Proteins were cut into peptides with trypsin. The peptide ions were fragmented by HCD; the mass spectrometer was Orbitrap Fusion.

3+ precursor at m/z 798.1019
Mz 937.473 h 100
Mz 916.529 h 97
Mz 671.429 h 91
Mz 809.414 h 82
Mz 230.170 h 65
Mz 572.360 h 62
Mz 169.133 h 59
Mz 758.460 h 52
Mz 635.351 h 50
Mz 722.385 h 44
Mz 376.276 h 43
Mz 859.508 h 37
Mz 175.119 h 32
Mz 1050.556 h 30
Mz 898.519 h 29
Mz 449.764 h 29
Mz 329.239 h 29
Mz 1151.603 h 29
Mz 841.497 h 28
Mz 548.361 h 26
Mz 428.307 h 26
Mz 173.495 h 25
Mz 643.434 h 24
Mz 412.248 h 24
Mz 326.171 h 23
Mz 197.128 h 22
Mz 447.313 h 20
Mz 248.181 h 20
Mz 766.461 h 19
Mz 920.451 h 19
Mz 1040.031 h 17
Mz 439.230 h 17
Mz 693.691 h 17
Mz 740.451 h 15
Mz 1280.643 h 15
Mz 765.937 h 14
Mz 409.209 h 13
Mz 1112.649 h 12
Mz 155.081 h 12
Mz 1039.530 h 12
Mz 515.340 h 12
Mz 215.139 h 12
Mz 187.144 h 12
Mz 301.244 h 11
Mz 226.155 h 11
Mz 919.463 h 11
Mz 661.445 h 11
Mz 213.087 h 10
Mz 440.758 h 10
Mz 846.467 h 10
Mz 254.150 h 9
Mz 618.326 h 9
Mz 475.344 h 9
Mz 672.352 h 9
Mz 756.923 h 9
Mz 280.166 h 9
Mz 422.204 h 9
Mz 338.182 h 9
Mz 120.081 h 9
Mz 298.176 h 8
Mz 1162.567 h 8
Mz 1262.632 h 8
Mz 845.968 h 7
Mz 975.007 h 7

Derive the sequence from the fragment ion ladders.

Precursor neutral mass is 2391.284 Da (m/z 798.1019, charge state 3+).

The y ions, taken from the C-terminus, build up from water plus a proton (19.018):
y1 175.119: +156.101 = R
y2 338.182: +163.063 = Y
y3 439.230: +101.048 = T
y5 635.351: +196.121 = tentatively P + V, order unknown
y6 722.385: +87.034 = S
y7 809.414: +87.029 = S
y8 937.473: +128.059 = Q
y9 1050.556: +113.083 = L/I
y10 1151.603: +101.047 = T
y11 1280.643: +129.040 = E
Remaining mass between the last y ion and MH+: 1111.65 = residues left unassigned

b series, reading in from the N-terminus, initial value a proton (1.007):
b1 329.239: +328.232 = V with the terminal +229.16
b2 428.307: +99.068 = V
b3 515.340: +87.033 = S
b4 572.360: +57.020 = G
b5 671.429: +99.069 = V
b6 758.460: +87.031 = S
b7 859.508: +101.048 = T
b8 916.529: +57.021 = G
b10 1112.649: +196.120 = tentatively P + V, order unknown

Combined: [TMT6plex]-VVSGVSTG<gap 196.120>ETLQSS<gap 196.121>TYR. These steps give only the mass of each gap. L stands for leucine or isoleucine, which have the same mass.

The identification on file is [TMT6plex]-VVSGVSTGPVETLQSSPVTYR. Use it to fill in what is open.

196.120: PV, 196.121 by calculation
196.121: PV, 196.121 by calculation
Its calculated mass is 2391.285 Da, and the precursor gives 2391.284.

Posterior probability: 99%
Peak assignments: 175.119 is y1, 338.182 is y2, 439.230 is y3, 635.351 is y5, 722.385 is y6, 809.414 is y7, 937.473 is y8, 1050.556 is y9, 1151.603 is y10, 1280.643 is y11, 329.239 is b1, 428.307 is b2, 515.340 is b3, 572.360 is b4, 671.429 is b5, 758.460 is b6, 859.508 is b7, 916.529 is b8, 1112.649 is b10, 422.204 is y3-NH3, 618.326 is y5-NH3, 919.463 is y8-H2O, 920.451 is y8-NH3, 1262.632 is y11-H2O, 740.451 is b6-H2O, 841.497 is b7-H2O, 898.519 is b8-H2O, 301.244 is a1, 643.434 is a5, 155.081 is int(GP), 169.133 is int(PV-CO), 187.144 is int(TL-CO), 197.128 is int(PV), 215.139 is int(TL), 254.150 is int(GPV), 280.166 is int(PVT-H2O), 298.176 is int(PVT), 326.171 is int(PVE), 230.170 is whole tag